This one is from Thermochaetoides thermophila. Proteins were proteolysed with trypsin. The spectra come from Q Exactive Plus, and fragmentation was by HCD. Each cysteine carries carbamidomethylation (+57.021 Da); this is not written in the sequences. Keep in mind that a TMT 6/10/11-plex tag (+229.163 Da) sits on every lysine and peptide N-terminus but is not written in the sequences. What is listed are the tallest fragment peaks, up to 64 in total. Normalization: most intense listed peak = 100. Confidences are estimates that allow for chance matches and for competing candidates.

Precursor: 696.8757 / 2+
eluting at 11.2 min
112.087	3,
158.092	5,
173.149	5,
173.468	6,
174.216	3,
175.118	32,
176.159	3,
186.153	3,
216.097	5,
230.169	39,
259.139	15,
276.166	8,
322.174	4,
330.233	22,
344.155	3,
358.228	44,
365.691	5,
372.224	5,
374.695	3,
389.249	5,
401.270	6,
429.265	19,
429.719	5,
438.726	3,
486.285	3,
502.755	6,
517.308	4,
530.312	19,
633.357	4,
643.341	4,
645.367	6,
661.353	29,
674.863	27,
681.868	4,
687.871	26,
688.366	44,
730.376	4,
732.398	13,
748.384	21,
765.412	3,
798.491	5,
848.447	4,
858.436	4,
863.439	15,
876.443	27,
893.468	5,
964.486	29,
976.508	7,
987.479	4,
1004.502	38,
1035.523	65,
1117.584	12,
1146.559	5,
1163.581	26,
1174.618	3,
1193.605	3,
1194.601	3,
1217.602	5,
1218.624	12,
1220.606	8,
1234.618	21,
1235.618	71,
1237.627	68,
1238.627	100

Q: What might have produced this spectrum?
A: QATMSQQITR
Conf.: very high, 99%

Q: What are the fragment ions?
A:
112.087  Imm-R-NH3
158.092  y1-NH3+
175.118  y1+
216.097  int(SQ)
230.169  cleaved tag
259.139  y2-NH3+
276.166  y2+
330.233  a1+
344.155  int(SQQ)
358.228  b1+
372.224  y3-NH3+
389.249  y3+
401.270  a2+
429.265  b2+
517.308  y4+
530.312  b3+
633.357  a4+
643.341  b4-H2O+
645.367  y5+
661.353  b4+
687.871  p-H2O++
688.366  p-NH3++
730.376  b5-H2O+
732.398  y6+
748.384  b5+
848.447  a6+
858.436  b6-H2O+
863.439  y7+
876.443  b6+
964.486  y8+
976.508  a7+
987.479  b7-NH3+
1004.502  b7+
1035.523  y9+
1117.584  b8+
1218.624  b9+

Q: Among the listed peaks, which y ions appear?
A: y1, y2, y3, y4, y5, y6, y7, y8 and y9.

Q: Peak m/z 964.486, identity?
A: The peak at m/z 964.486 comes from y8+, that is, the last 8 residues (TMSQQITR), charge 1+.